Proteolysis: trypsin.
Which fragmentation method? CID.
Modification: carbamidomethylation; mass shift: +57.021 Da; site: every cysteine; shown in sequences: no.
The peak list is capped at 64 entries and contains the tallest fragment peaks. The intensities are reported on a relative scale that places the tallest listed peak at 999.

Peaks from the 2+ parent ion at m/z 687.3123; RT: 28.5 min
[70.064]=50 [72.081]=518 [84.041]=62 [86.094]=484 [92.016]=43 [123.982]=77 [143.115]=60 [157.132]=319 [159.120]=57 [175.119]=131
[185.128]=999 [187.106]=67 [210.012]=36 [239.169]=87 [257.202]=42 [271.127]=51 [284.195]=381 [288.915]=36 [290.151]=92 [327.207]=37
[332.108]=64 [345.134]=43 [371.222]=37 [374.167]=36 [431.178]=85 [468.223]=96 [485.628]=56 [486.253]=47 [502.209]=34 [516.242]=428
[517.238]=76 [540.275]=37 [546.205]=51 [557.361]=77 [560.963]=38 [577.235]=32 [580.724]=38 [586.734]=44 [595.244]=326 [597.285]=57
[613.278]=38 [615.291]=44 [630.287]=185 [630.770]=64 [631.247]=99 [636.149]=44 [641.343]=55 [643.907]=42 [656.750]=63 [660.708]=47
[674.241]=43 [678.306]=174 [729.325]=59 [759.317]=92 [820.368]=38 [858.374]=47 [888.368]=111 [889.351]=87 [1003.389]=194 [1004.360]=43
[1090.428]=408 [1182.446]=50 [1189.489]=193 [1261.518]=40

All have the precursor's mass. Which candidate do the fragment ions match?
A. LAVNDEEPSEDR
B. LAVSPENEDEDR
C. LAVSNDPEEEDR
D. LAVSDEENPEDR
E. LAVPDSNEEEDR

Answer: D

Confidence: 0.99
Assigned peaks:
mz,ion
185.128,b2+
72.081,imm(V)
86.094,imm(L/I)
516.242,y4+
1090.428,y9+
284.195,b3+
595.244,y10++
157.132,a2+
1003.389,y8+
1189.489,y10+
630.287,y5+
678.306,prec-H2O++
175.119,y1+
888.368,y7+
759.317,y6+
290.151,y2+
431.178,VSDE internal
187.106,VS internal
332.108,SDE internal
630.770,y11++
597.285,b6-H2O+
70.064,imm(P)
858.374,b8+
486.253,b5+
586.734,y10-NH3++
615.291,b6+
371.222,b4+
502.209,y8++